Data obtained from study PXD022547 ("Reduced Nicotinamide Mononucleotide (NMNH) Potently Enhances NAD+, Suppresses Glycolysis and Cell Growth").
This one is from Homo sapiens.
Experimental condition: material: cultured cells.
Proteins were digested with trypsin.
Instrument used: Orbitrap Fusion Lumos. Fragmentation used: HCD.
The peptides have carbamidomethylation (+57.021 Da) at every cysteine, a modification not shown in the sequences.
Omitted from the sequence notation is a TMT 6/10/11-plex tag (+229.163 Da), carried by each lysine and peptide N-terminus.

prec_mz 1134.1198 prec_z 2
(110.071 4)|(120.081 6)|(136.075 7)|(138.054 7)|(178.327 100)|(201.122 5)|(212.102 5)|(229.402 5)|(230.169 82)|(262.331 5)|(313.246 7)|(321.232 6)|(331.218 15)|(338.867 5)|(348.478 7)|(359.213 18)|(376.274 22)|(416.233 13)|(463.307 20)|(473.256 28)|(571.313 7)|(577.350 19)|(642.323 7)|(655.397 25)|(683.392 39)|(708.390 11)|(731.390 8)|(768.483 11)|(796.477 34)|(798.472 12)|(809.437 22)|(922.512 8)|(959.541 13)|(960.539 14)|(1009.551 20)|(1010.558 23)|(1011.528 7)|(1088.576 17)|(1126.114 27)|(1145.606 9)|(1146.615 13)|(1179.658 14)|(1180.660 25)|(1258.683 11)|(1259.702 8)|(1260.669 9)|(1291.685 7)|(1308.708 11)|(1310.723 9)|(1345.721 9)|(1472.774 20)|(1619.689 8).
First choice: EGGPLLYEGISLTMNSK (0.99)
Modified residues: only the fixed ones; Monoisotopic mass: 2266.2285 Da; Error: -1.5 ppm; Backbone bonds with an ion: 15 of 16; Order not fixed by the main ion series: P4-L5
Peak identities: y1 (376.274), y2 (463.307), y3 (577.350), y4 (708.390), y5 (809.437), y6 (922.512), y7 (1009.551), y9 (1179.658), y10 (1308.708), b1 (359.213), b2 (416.233), b3 (473.256), b5 (683.392), b6 (796.477), b7 (959.541), b8 (1088.576), b9 (1145.606), b10 (1258.683), b11 (1345.721), y10-NH3 (1291.685), a1 (331.218), a5 (655.397), a6 (768.483), int(IS) (201.122), int(GGP) (212.102), immonium Y (136.075), intact tag (230.169), b7 M+1 (960.539), y7 M+1 (1010.558)